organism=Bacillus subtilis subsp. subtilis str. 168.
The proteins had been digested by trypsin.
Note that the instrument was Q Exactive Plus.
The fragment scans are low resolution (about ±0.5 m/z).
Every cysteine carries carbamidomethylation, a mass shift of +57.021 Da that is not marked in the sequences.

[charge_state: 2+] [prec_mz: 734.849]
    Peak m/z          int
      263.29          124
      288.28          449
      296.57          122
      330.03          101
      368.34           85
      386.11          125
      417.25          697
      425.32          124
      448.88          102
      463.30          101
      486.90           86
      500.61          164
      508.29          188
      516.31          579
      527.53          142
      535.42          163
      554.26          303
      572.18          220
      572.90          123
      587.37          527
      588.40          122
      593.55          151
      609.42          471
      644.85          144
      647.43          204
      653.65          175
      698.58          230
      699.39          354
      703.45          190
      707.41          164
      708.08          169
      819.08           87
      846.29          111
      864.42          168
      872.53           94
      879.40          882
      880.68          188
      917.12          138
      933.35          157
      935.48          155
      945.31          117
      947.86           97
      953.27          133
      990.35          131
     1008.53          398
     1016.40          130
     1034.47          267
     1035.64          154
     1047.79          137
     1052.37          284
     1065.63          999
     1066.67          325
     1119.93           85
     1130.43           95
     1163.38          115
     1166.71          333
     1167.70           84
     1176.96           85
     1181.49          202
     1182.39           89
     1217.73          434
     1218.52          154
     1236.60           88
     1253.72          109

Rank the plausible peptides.
- SGASTGEYEAVELR - 99%

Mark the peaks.
y2 = 288.28 | b5-H2O = 386.11 | y3 = 417.25 | y4 = 516.31 | b7-H2O = 572.18 | y5 = 587.37 | y5 isotope = 588.40 | y6-NH3 = 699.39 | b9-H2O = 864.42 | y7 = 879.40 | b10-H2O = 935.48 | b10 = 953.27 | y8 = 1008.53 | b11-H2O = 1034.47 | b11-H2O isotope = 1035.64 | b11 = 1052.37 | y9 = 1065.63 | y9 isotope = 1066.67 | y10 = 1166.71 | y10 isotope = 1167.70 | b12 = 1181.49 | b12 isotope = 1182.39 | y11-NH3 = 1236.60 | y11 = 1253.72